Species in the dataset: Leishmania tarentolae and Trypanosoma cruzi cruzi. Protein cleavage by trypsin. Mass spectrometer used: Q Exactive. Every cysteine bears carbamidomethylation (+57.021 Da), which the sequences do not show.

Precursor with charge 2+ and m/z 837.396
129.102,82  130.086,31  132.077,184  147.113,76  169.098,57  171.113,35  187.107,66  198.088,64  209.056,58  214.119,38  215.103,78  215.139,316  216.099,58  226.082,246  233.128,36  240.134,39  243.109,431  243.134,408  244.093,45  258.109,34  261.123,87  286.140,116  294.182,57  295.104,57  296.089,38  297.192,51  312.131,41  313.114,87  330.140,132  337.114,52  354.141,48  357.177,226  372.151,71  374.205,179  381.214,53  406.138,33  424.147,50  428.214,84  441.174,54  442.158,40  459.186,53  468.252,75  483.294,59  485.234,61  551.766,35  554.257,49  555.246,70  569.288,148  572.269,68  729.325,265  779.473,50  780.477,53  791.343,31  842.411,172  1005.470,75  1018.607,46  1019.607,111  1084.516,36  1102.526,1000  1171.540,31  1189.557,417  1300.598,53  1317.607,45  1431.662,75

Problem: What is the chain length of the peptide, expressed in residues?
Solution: The peptide has 14 residues.

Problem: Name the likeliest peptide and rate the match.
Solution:
- IENQSPYLCTSSFK (0.99)

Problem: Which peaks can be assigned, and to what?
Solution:
* 147.113 = y1
* 294.182 = y2
* 381.214 = y3
* 569.288 = y5
* 729.325 = y6
* 842.411 = y7
* 1005.470 = y8
* 1102.526 = y9
* 551.766 = y9 2+
* 1189.557 = y10
* 1317.607 = y11
* 1431.662 = y12
* 243.134 = b2
* 357.177 = b3
* 485.234 = b4
* 572.269 = b5
* 129.102 = y1-H2O
* 130.086 = y1-NH3
* 1084.516 = y9-H2O
* 1171.540 = y10-H2O
* 1300.598 = y11-NH3
* 554.257 = b5-H2O
* 555.246 = b5-NH3
* 215.139 = a2
* 198.088 = int(QS-H2O)
* 216.099 = int(QS)
* 226.082 = int(EN-H2O)
* 233.128 = int(PY-CO)
* 243.109 = int(NQ)
* 244.093 = int(EN)
* 261.123 = int(PY)
* 312.131 = int(NQS-H2O)
* 330.140 = int(NQS)
* 354.141 = int(ENQ-H2O)
* 372.151 = int(ENQ)
* 459.186 = int(ENQS)
Probable co-eluting peptide: DVAAAVASGTAGSAADAAAPAKTAVSAAPAAPAKPAPAK [z=4] - b2 215.103, b3 286.140, b5 428.214, y5 483.294, y8 779.473, y11 1018.607